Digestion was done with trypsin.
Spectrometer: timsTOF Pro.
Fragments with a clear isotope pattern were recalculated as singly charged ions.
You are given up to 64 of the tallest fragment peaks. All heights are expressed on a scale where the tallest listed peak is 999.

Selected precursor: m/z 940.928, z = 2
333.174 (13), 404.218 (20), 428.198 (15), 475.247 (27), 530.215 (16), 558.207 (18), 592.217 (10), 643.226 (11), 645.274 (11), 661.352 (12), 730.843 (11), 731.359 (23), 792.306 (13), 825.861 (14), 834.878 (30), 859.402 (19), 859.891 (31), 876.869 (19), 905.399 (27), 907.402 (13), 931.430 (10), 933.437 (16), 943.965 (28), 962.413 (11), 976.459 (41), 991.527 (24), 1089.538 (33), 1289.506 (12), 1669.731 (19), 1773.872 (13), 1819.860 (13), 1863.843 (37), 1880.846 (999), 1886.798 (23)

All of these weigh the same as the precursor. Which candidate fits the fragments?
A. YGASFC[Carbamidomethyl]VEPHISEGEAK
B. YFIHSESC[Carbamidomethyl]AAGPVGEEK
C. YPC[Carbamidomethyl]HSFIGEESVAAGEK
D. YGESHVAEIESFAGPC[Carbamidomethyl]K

Option C. The matched b and y ions number 2 for A, 1 for B, 12 for C and 1 for D.

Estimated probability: 0.99
Fragment annotation: 333.174 [y3], 404.218 [y4], 475.247 [y5], 661.352 [y7], 976.459 [y10], 1089.538 [y11], 730.843 [y14²⁺], 859.402 [y16²⁺], 558.207 [b4], 792.306 [b6], 905.399 [b7], 962.413 [b8], 1289.506 [b11-H2O], 645.274 [b11-H2O²⁺], 530.215 [a4], 1880.846 [precursor]